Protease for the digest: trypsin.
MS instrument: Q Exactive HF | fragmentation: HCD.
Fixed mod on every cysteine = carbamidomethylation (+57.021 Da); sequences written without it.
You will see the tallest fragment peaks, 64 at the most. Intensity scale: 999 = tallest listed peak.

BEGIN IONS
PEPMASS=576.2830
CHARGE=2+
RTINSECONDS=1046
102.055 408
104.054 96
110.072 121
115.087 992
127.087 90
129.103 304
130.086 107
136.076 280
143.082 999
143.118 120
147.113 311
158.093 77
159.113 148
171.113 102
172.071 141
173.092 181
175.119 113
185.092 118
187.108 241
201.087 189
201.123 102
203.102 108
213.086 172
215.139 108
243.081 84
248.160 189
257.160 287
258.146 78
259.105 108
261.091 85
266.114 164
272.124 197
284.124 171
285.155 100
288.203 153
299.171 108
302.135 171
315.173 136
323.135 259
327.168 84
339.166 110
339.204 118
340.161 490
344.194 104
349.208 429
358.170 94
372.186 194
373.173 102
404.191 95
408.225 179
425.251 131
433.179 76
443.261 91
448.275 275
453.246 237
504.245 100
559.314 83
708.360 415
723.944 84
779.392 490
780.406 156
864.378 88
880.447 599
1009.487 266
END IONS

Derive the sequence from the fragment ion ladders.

Neutral precursor mass: 1150.551 Da, from m/z 576.2830 at charge 2+.

Reading from the C-terminal end, the y series starts at water plus a proton (19.018):
y1 147.113: +128.095 = K
y2 248.160: +101.047 = T
y3 349.208: +101.048 = T
y4 448.275: +99.067 = V
y6 708.360: +260.085 = tentatively E + M, order unknown
y7 779.392: +71.032 = A
y8 880.447: +101.055 = T
y9 1009.487: +129.040 = E
Whole peptide (MH+) minus the last y ion: 142.07 = tentatively A + A

b series from the N-terminal end, starting value H+ (1.007):
b2 143.082: +142.075 = tentatively A + A
b3 272.124: +129.042 = E
b4 373.173: +101.049 = T

These steps get as far as {142.075}ETA{260.085}VTTK, leaving the gaps open.

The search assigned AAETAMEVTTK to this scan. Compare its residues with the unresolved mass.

- AA: calculated 142.074, observed 142.075
- ME: calculated 260.083, observed 260.085
The peptide's calculated mass is 1150.554 Da.

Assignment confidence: very strong, 99%
Labelled peaks:
imm. E: 102.055
imm. M: 104.054
a2: 115.087
y1-H2O: 129.103
y1-NH3: 130.086
b2: 143.082
y1: 147.113
int TA: 173.092
int TT-H2O: 185.092
int AE: 201.087
int VT: 201.123
int TT: 203.102
int ME-H2O: 243.081
y2: 248.160
int ME: 261.091
b3: 272.124
int AET-H2O: 284.124
int AET: 302.135
y3: 349.208
b4: 373.173
int ETAM: 433.179
y4: 448.275
y5-H2O: 559.314
y6: 708.360
y7: 779.392
y8: 880.447
y9: 1009.487